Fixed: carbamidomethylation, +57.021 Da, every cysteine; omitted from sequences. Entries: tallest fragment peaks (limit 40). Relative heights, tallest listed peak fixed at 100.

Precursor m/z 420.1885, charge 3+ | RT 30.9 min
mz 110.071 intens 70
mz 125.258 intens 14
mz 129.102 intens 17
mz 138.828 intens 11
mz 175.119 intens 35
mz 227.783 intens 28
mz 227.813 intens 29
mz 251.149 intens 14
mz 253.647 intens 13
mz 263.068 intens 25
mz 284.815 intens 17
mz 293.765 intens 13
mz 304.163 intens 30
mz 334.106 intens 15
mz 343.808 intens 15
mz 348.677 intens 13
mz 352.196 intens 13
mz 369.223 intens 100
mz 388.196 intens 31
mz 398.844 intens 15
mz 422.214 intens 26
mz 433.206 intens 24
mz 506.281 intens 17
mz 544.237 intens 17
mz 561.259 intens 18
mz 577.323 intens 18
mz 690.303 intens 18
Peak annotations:
175.119	y1 +R
304.163	y2 +E
433.206	y3 +E
561.259	y4 +Q
690.303	y5 +E
251.149	b2 +LH
422.214	b4 +GN
544.237	y4-NH3
110.071	immonium H
Rank 1: LHGNM(ox)EQEER
Conf.: 99%
Runners-up: none found
Elemental formula: C49H79N17O20S
Theoretical neutral mass: 1257.5408 Da
Error: +2.3 ppm
Intensity explained: 38%
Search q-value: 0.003
Taxon: Mus musculus

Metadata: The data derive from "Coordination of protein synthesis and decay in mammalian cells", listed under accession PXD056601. The sample originates from Mus musculus. Proteins were digested with trypsin. Run on Orbitrap Exploris 480, fragmented with HCD.